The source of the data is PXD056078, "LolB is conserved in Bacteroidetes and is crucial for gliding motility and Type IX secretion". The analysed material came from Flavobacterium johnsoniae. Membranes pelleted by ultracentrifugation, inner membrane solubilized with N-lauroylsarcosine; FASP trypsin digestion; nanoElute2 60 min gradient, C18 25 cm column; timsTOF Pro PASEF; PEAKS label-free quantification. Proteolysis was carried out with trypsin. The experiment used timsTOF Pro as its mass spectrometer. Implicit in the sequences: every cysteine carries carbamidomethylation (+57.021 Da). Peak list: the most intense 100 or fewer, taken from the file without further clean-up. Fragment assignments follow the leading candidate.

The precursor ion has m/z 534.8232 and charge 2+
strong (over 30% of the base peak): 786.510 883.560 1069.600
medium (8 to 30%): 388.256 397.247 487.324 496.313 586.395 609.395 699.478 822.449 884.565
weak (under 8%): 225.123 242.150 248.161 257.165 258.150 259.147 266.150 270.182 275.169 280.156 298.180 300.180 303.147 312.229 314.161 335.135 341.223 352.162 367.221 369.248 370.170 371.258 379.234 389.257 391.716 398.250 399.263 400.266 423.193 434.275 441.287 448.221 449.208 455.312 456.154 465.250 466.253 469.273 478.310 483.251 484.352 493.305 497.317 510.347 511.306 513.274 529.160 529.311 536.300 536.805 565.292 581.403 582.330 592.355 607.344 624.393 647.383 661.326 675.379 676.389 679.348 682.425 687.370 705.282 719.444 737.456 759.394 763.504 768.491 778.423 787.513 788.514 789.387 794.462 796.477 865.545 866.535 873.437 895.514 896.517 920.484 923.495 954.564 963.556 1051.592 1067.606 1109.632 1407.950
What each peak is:
- 275.169: y2 +QK
- 388.256: y3 +I
- 487.324: y4 +V
- 586.395: y5 +V
- 699.478: y6 +I
- 786.510: y7 +S
- 883.560: y8 +P
- 370.170: b4
- 483.251: b5 +I
- 582.330: b6 +V
- 258.150: y2-NH3
- 768.491: y7-H2O
- 865.545: y8-H2O
- 866.535: y8-NH3
- 352.162: b4-H2O
- 465.250: b5-H2O
- 565.292: b6-NH3
- 242.150: internal-IQ
- 312.229: internal-IVV
- 397.247: internal-PSIV
- 399.263: internal-SIVV
- 496.313: internal-PSIVV
- 609.395: internal-PSIVVI
- 389.257: y3 M+1
- 398.250: internal-PSIV M+1
- 497.317: internal-PSIVV M+1
- 787.513: y7 M+1
- 788.514: y7 M+2
- 884.565: y8 M+1
Candidate sequences: {"ANPSIVVIQK": "confident, 99%"}
Elemental formula: C48H85N13O14
Mass error: -1.9 ppm
Bond coverage: 7 of 9
Order not shown by the fragments: A1-N2, Q9-K10